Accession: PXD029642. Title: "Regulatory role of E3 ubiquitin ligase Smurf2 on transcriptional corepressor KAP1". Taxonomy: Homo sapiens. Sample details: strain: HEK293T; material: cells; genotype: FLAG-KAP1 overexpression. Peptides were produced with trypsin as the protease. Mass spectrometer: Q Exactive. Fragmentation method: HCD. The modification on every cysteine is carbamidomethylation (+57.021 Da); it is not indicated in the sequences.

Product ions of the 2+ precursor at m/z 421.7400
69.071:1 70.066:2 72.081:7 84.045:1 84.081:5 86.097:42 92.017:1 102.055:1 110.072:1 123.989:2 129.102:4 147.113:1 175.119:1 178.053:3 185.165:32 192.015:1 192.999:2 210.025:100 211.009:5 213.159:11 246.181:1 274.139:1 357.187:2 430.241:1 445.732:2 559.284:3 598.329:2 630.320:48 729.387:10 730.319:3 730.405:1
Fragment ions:
  630.320 y6
  86.097 L/I immonium
  185.165 a2
  213.159 b2
  729.387 y7
  72.081 V immonium
  559.284 y5
  70.066 P immonium
  357.187 int AER
  274.139 y3
  430.241 y4
  102.055 y1-H2O
  84.045 E-H2O immonium
Putative peptide: IVAERPGT (confidence 0.99)
PTMs: none
Elemental formula: C36H63N11O12
Theoretical neutral mass: 841.4658 Da
Explained intensity: 54%
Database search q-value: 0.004
Protein match: Transcription intermediary factor 1-beta (TRIM28, Q13263)
Residues: 408-415
Cleavage: one end was not made by the enzyme